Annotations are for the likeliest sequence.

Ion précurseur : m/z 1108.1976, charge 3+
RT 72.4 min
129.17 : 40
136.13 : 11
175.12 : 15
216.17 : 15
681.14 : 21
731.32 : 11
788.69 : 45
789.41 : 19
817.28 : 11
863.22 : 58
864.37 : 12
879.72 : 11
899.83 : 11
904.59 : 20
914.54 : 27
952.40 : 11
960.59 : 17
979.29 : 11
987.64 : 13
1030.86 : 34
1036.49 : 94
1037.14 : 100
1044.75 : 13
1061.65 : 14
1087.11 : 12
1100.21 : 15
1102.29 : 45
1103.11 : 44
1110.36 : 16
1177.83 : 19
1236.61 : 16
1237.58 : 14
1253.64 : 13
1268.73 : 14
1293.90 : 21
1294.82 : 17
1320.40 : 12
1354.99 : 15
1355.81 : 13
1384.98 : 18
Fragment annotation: {"y1": 175.12, "y7": 960.59, "y9": 1236.61, "y20(2+)": 1177.83, "y23(2+)": 1320.40, "y24(2+)": 1384.98, "y27(3+)": 1036.49, "b2": 216.17, "b14(2+)": 731.32, "b15(2+)": 788.69, "b24(2+)": 1268.73, "b16(2+) or b23(3+)": 817.28, "p-H2O(3+)": 1102.29, "y9 M+1": 1237.58}
Potential peptides:
  SKPLQEAVDRGHAADGPENLEFSSFMFWR selected as M+1: 45%
  SKPLQ[Deamidated]EAVDRGHAADGPENLEFSSFMFWR: 25%
  SKPLQEAVDRGHAADGPEN[Deamidated]LEFSSFMFWR: 5%

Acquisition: The sample was sourced from Mus musculus. The protein sample was treated with trypsin for digestion. Mass spectrometer: Orbitrap Fusion. Fragmentation method: HCD. Fragments were measured at unit resolution, so match them within 0.5 m/z.